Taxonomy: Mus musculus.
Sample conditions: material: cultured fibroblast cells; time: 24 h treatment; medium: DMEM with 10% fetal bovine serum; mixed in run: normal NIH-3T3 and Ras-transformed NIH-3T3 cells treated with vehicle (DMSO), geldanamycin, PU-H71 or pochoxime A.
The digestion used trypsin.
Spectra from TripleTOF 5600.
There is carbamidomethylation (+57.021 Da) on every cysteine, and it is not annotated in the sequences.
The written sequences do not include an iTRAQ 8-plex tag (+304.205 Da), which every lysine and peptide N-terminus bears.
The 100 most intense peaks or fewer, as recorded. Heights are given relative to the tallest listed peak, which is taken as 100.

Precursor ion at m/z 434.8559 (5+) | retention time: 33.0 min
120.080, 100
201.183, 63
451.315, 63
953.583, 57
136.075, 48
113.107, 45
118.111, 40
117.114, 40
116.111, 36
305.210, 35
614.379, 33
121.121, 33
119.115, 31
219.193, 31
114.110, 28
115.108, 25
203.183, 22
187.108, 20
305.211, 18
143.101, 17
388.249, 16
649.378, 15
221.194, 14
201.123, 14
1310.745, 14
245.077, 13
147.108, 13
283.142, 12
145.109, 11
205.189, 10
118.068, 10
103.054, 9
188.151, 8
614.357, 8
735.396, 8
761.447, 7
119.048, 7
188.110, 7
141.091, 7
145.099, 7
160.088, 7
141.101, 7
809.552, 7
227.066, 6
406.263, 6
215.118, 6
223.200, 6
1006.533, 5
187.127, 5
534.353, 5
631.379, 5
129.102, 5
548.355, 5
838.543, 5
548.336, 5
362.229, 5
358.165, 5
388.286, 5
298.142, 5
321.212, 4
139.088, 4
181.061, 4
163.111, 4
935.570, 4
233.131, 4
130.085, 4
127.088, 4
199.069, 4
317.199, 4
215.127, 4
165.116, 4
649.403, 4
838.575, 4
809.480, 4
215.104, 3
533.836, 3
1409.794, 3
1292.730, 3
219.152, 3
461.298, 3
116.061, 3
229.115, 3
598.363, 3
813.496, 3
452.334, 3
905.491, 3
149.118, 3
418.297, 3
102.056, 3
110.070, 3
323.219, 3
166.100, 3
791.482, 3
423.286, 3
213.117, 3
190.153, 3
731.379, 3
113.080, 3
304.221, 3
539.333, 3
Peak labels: {"451.315": "y1 +K", "614.379": "y2 +Y", "761.447": "y3 +F", "406.263": "b1 +T", "838.575": "b2 +K", "953.583": "b3 +D", "533.836": "b4++ +I", "598.363": "b5++ +E", "1310.745": "b6 +D", "1409.794": "b7 +V", "935.570": "b3-H2O", "1292.730": "b6-H2O", "102.056": "Imm-E", "136.075": "Imm-Y", "305.211": "intact tag", "113.107": "reporter ion", "114.110": "reporter ion", "115.108": "reporter ion", "116.111": "reporter ion", "117.114": "reporter ion", "118.111": "reporter ion", "119.115": "reporter ion", "121.121": "reporter ion"}
Proposed peptides:
1) TKDIEDVFYK: very high
Modified residues: only the fixed ones; Calculated monoisotopic mass: 2169.2449 Da; Precursor error: -0.8 ppm; Bonds covered: 9 of 9; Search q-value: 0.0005; Protein's organism: Mus musculus; Precursor neutral mass: 2169.243 Da; Stretches of unproven order: none